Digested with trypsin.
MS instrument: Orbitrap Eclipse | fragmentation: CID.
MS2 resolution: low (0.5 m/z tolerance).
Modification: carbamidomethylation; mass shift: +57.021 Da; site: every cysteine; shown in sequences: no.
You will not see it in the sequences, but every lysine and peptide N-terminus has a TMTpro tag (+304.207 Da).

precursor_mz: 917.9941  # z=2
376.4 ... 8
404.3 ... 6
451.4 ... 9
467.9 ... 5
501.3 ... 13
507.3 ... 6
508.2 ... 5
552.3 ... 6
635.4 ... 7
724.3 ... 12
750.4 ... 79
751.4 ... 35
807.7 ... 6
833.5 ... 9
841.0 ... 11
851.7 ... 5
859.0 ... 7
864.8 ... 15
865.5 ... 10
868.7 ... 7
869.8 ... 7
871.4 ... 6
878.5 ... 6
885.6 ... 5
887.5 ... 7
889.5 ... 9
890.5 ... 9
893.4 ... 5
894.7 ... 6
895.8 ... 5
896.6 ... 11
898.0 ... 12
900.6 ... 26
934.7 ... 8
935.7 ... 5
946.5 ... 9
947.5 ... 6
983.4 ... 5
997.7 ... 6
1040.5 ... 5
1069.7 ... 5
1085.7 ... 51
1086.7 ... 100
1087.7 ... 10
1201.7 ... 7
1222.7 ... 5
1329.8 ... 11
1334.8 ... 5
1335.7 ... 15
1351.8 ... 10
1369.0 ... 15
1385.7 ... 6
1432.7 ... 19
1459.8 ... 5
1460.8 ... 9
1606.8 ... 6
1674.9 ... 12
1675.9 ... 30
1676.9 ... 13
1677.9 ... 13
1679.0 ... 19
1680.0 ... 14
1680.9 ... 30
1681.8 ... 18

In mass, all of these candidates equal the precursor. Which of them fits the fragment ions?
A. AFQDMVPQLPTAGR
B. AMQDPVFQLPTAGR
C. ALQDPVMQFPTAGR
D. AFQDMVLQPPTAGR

Select B (AMQDPVFQLPTAGR).

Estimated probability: 99%
Peak annotations:
* 404.3 = y4
* 501.3 = y5
* 889.5 = y8
* 1085.7 = y10
* 1459.8 = y13
* 376.4 = b1
* 507.3 = b2
* 635.4 = b3
* 750.4 = b4
* 946.5 = b6
* 1334.8 = b9
* 751.4 = b4 iso1
* 947.5 = b6 iso1